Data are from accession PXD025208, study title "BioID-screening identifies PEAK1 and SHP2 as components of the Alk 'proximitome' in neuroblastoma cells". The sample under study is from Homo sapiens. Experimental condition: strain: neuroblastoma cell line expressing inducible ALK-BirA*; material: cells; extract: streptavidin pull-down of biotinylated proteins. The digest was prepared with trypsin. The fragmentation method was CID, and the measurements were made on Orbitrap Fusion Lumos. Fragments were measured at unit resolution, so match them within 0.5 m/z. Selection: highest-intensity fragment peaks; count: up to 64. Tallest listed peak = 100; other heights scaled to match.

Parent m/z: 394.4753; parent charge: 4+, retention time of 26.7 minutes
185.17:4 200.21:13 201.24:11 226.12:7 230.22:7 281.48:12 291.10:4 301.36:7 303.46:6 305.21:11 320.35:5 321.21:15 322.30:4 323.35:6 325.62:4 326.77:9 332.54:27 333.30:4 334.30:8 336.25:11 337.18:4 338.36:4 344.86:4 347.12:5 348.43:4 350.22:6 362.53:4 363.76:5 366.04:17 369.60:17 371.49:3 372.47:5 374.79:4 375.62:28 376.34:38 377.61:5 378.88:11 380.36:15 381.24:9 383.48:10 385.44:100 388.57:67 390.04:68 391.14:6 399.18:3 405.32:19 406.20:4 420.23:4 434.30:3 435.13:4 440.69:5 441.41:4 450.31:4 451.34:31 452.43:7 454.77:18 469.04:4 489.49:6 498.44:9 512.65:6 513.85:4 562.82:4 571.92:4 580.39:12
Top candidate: (tmtpro)-THEHVSEK(tmtpro) [very high, 98%]
Formula: C56[13C]14H113N15[15N]4O21
Theoretical neutral mass: 1573.8710 Da
Error: +0.7 ppm
Explained intensity: 20%
Protein's organism: Homo sapiens
Precursor neutral mass: 1573.872 Da
Fragment matches: {"y1": 451.34, "y2": 580.39, "b4^2+": 405.32, "b5^2+": 454.77, "b6^2+": 498.44, "p-H2O^4+": 390.04}